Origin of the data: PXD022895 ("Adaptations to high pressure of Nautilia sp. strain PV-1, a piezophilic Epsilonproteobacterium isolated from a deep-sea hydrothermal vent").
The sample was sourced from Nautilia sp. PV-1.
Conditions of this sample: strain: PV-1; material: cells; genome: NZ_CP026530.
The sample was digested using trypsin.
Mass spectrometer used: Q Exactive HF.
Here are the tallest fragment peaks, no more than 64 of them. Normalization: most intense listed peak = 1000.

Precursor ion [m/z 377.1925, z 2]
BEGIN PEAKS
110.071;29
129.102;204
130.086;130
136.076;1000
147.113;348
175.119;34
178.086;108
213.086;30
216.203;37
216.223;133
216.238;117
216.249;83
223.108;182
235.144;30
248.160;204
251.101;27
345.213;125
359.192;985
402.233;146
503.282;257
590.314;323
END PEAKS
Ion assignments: 129.102 = y1-18; 130.086 = y1-17; 136.076 = imm. Y; 147.113 = y1; 223.108 = a2; 248.160 = y2; 251.101 = b2; 345.213 = y3; 402.233 = y4; 503.282 = y5; 590.314 = y6
Best hit: YSTGPTK [high]
PTMs: none; Calculated mass: 752.3705 Da; Explained intensity: 65%; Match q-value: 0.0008; From protein: peptidylprolyl isomerase (NAMH_0627, B9L8T5); Observed mass: 752.370 Da; Stretches of unproven order: none